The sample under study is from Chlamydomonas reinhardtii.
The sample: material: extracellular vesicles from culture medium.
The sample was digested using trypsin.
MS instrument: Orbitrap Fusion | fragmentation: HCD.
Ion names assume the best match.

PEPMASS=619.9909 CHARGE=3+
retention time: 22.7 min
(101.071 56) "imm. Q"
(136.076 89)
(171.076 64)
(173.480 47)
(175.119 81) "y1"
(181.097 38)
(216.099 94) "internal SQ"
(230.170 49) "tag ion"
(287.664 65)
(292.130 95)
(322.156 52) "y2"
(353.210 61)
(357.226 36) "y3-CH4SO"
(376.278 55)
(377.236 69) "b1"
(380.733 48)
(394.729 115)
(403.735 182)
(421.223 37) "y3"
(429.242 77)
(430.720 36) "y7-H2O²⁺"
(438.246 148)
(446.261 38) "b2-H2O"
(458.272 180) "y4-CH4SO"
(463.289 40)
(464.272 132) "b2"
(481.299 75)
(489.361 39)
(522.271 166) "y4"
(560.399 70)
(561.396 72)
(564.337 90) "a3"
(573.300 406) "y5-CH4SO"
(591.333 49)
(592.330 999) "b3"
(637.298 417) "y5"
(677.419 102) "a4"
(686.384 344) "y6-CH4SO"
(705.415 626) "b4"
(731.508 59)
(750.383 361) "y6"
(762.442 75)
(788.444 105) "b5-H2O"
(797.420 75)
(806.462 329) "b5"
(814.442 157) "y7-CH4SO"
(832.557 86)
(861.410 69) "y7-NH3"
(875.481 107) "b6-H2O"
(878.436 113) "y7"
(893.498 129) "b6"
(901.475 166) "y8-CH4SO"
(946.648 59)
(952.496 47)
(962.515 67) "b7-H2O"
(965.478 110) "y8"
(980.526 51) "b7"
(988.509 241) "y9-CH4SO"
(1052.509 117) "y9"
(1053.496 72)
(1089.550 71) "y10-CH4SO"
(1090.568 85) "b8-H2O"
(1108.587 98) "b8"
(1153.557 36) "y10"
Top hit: (+229.16)-FSQLTSSQLDTVM(+15.99)R [99%]
Modifications: a TMT 6/10/11-plex tag on the N-terminus and oxidation on M13
Elemental formula: C76[13C]4H133N20[15N]O27S
Precursor mass error: +0.2 ppm
Backbone bonds with an ion: 13 of 13
Stretches of unproven order: none